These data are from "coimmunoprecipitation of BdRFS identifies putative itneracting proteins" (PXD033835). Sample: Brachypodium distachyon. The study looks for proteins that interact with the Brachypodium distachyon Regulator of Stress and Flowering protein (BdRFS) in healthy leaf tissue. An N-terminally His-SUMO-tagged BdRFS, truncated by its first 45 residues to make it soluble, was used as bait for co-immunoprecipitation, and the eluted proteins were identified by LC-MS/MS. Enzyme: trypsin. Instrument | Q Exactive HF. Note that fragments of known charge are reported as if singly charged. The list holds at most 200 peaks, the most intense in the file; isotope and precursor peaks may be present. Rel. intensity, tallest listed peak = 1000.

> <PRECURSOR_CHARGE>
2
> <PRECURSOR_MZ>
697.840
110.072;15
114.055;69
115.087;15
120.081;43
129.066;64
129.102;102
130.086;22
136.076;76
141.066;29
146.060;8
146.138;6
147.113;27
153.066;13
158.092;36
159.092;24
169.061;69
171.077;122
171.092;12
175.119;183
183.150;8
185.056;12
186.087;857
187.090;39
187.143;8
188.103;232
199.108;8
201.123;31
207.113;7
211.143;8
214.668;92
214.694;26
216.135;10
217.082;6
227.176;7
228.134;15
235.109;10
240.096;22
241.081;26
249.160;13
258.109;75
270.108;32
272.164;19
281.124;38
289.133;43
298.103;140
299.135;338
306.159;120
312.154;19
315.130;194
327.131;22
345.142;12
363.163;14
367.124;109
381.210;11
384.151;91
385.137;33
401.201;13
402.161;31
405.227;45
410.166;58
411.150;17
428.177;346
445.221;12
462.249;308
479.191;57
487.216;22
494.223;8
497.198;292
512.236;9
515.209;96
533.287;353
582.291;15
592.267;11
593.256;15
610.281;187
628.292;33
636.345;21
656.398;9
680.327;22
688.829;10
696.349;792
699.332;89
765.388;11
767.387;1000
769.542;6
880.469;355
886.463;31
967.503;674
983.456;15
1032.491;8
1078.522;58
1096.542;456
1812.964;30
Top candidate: (+42.01)-AGQESLAYAGVMR
Certainty: 0.99
PTMs: acetylation on the N-terminus
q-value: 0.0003
From protein: Uncharacterized protein (LOC100844071, I1HQH5)
Protein positions: 2-14
Protein's organism: Brachypodium distachyon
Peak annotations:
- y1, 175.119
- y2, 306.159
- y3, 405.227
- y4, 462.249
- y5, 533.287
- y7, 767.387
- y8, 880.469
- y9, 967.503
- y10, 1096.542
- b1, 114.055
- b2, 171.077
- b3, 299.135
- b4, 428.177
- b5, 515.209
- b6, 628.292
- y1-NH3, 158.092
- y2-NH3, 289.133
- y4-NH3, 445.221
- b2-H2O, 153.066
- b3-H2O, 281.124
- b4-H2O, 410.166
- b4-NH3, 411.150
- b5-H2O, 497.198
- b6-H2O, 610.281
- a5, 487.216
- prec-H2O++, 688.829
- internal AG, 129.066
- internal GQ, 186.087
- internal SL, 201.123
- internal AY-CO, 207.113
- internal ES, 217.082
- internal AGV, 228.134
- internal AY, 235.109
- internal QE-H2O, 240.096
- internal QE, 258.109
- internal GQE, 315.130
- internal QES-H2O, 327.131
- internal QES, 345.142
- internal ESLA, 401.201
- internal GQES, 402.161
- imm(Y), 136.076
- internal GQ 13C, 187.090